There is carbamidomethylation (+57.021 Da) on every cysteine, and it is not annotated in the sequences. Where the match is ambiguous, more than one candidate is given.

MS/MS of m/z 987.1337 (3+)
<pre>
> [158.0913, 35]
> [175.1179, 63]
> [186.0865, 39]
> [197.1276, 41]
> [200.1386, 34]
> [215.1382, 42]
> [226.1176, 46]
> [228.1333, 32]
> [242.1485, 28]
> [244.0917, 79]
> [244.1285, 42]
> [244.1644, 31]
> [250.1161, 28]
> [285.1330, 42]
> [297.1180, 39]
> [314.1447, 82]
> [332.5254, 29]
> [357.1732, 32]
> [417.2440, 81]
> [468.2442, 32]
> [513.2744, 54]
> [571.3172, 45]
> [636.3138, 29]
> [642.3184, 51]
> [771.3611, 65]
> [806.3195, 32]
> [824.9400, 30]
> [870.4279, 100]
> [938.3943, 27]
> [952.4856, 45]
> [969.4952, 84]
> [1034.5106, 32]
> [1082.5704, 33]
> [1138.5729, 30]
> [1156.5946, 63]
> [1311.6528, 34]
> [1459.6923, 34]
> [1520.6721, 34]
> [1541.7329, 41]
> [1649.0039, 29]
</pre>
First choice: NAQINNGVESFMLTENDLVVEETQHK
ID confidence: 0.90
Lower-ranked matches: none in contention
Precursor mass error: -8.0 ppm; Bonds covered: 10 of 25; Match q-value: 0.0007; Observed mass: 2958.379 Da; Residues whose order the peaks leave open: N1-A2, I4-L13, T14-E15, N16-D17, T23-K26
Ion assignments: 513.27 -> y4; 642.32 -> y5; 771.36 -> y6; 870.43 -> y7; 969.50 -> y8; 1082.57 -> y9; 1311.65 -> y11; 1541.73 -> y13; 186.09 -> b2; 314.14 -> b3; 297.12 -> b3-NH3; 158.09 -> a2

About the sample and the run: Derived from Flavobacterium johnsoniae UW101. Conditions of this sample: strain: UW101; material: soluble fraction; extract: SDS-PAGE gel bands, trypsin digest. Cleaved with trypsin. Run on Orbitrap Fusion Lumos.